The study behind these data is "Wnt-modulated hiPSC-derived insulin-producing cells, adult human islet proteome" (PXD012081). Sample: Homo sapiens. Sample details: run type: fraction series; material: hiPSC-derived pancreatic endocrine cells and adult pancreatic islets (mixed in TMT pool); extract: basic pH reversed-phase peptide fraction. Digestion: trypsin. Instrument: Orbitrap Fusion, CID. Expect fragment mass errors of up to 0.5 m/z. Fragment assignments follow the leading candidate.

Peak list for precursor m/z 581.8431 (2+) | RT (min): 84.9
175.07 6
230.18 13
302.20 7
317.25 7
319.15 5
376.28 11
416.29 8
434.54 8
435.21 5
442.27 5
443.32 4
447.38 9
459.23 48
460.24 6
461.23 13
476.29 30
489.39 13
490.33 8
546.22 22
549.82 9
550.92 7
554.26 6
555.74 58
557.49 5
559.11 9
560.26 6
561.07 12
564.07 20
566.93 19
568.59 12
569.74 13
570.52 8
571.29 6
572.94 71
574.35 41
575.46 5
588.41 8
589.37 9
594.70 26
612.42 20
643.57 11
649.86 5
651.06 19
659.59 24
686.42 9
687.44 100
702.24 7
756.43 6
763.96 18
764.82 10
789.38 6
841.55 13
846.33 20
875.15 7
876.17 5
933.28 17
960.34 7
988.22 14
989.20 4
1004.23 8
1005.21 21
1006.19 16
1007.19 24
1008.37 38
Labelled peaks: 175.07: y1 | 317.25: b1 | 459.23: y4-NH3 | 460.24: y4-NH3 isotope | 461.23: b3 | 476.29: y4 | 572.94: precursor-H2O^2+ | 574.35: b4 | 575.46: b4 isotope | 589.37: y5 | 687.44: b5 | 789.38: y7 | 841.55: b7
Putative peptide: [+229.1629]-SGSLLPGFR, 99%
Modified residues: a TMT 6/10/11-plex tag on the N-terminus
Theoretical neutral mass: 1161.6709 Da
Precursor error: +0.6 ppm
Intensity explained: 35%
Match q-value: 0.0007
Protein: Thrombospondin type-1 domain-containing protein 7B (THSD7B, Q9C0I4)
Position in protein: 354-362
Species: Homo sapiens
Neutral mass: 1161.672 Da